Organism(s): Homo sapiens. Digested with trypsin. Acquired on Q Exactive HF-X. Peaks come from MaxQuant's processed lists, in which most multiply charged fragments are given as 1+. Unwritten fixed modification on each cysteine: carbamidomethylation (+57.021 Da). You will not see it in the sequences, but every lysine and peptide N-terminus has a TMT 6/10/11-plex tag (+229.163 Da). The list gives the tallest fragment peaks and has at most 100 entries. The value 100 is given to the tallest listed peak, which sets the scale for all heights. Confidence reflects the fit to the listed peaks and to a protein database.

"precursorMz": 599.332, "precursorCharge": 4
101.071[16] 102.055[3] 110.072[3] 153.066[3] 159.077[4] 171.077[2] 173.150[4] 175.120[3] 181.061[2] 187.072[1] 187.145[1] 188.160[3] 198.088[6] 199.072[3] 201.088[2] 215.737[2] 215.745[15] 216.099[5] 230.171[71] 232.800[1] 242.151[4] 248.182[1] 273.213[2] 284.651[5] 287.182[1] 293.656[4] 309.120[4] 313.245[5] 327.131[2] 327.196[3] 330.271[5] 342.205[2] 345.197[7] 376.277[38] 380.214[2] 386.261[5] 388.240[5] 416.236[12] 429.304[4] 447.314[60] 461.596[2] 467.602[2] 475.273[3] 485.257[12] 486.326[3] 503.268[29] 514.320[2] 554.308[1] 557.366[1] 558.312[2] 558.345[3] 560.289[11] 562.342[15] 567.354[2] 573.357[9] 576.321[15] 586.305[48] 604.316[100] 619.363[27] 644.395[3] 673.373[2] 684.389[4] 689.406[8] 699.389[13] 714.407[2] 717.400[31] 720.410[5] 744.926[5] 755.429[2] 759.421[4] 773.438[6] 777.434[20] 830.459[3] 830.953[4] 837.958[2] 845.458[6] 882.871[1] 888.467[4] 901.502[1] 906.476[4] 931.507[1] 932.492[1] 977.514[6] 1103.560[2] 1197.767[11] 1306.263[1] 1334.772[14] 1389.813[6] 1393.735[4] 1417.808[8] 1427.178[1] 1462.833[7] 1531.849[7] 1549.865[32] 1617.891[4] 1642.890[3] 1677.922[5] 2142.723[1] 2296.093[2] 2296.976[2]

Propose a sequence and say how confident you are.
DASTLQSQKAEGTGDAK
Confidence: almost certain

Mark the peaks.
101.071 -> imm(Q), 102.055 -> imm(E), 159.077 -> int. AS, 187.072 -> int. EG, 198.088 -> int. QS-H2O, 201.088 -> int. AE, 216.099 -> int. QS, 230.171 -> intact tag, 242.151 -> int. LQ, 345.197 -> b1, 376.277 -> y1, 380.214 -> y6-H2O++, 388.240 -> a2, 416.236 -> b2, 429.304 -> y2-H2O, 447.314 -> y2, 475.273 -> a3, 485.257 -> b3-H2O, 486.326 -> int. QK, 503.268 -> b3, 557.366 -> int. QKA, 558.345 -> int. KAE, 562.342 -> y3, 573.357 -> int. SQK, 576.321 -> a4, 586.305 -> b4-H2O, 604.316 -> b4, 619.363 -> y4, 644.395 -> int. SQKA, 689.406 -> a5, 699.389 -> b5-H2O, 717.400 -> b5, 720.410 -> y5, 744.926 -> b10++, 759.421 -> y6-H2O, 777.434 -> y6, 830.459 -> y12-H2O++, 830.953 -> y12-NH3++, 837.958 -> b12++, 845.458 -> b6, 906.476 -> y7, 932.492 -> b7, 977.514 -> y8, 1334.772 -> y9, 1389.813 -> a9, 1417.808 -> b9, 1462.833 -> y10, 1531.849 -> y11-H2O, 1549.865 -> y11, 1617.891 -> b11, 1677.922 -> y12

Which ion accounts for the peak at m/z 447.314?
m/z 447.314 corresponds to y2, i.e. the last 2 residues (AK), charge 1+.

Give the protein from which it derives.
High mobility group nucleosome-binding domain-containing protein 4 (HMGN4, O00479), residues 74 to 90.

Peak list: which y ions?
y1, y2, y3, y4, y5, y6, y7, y8, y9, y10, y11 and y12.

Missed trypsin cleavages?
Missed cleavages: 1; C-terminal to K9.